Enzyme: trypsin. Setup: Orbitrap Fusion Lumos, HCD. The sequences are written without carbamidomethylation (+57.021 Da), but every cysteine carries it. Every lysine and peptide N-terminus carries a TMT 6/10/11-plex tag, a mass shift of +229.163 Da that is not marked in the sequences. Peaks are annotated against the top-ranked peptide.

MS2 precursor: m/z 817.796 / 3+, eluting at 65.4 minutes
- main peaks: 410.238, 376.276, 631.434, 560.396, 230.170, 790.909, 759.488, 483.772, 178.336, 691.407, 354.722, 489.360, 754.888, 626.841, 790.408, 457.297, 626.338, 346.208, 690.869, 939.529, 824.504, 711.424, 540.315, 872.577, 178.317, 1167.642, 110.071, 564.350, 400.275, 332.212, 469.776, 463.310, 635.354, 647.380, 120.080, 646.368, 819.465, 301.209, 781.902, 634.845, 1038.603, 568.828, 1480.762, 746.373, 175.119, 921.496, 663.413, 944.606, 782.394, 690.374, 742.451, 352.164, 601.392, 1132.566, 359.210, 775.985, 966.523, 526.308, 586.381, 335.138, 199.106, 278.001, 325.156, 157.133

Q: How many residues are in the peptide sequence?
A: The peptide has 19 residues.

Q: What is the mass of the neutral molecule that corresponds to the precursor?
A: 2450.366 Da, where the mass equals 3 times (m/z − 1.00728).

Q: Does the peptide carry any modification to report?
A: None.

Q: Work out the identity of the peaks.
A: y_1 +K 376.28 | y_2 +I 489.36 | y_3 +A 560.40 | y_4 +A 631.43 | y_5 +Q 759.49 | y_6 +I 872.58 | b_1 +A 301.21 | b_2 +V 400.28 | b_3 +G 457.30 | b_5 +PH 691.41 | b_5++ 346.21 | b_6 +Q 819.47 | b_6++ 410.24 | b_7++ +F 483.77 | b_8++ +L 540.32 | b_9++ +G 568.83 | b_10++ +D 626.34 | b_11++ +Q 690.37 | b_12++ +E 754.89 | b_13++ +A 790.41 | b_12-NH3++ 746.37 | b_13-NH3++ 781.90 | a_5 663.41 | imm. H 110.07 | imm. F 120.08 | intact tag 230.17 | b_10++ iso1 626.84 | b_13++ iso1 790.91

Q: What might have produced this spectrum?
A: AVGPHQFLGDQEAIQAAIK (firm)

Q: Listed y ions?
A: y1, y2, y3, y4, y5 and y6.